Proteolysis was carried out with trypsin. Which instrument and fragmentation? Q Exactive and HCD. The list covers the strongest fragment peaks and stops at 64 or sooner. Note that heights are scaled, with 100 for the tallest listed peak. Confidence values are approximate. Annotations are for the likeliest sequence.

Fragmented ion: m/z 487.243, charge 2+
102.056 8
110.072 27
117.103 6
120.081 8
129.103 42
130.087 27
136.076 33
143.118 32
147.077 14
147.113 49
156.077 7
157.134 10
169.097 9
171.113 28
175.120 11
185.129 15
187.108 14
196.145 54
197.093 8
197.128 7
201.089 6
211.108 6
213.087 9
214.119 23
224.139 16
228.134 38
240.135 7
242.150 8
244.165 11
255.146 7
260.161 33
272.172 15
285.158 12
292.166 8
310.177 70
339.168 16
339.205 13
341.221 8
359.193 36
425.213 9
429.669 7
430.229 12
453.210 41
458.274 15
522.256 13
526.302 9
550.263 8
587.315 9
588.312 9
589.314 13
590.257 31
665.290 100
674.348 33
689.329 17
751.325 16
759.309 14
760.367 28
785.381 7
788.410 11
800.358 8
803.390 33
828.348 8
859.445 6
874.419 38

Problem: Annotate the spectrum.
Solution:
y_1+: 147.113
y_3+: 359.193
y_4+: 430.229
y_5+: 590.257
y_6+: 689.329
y_7+: 760.367
b_2+: 214.119
b_3+: 285.158
y_1-H2O+: 129.103
y_1-NH3+: 130.087
b_2-NH3+: 197.093

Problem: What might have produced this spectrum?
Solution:
1. VNAVC[Carbamidomethyl]APDK | 0.99

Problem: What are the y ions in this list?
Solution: y1, y3, y4, y5, y6 and y7.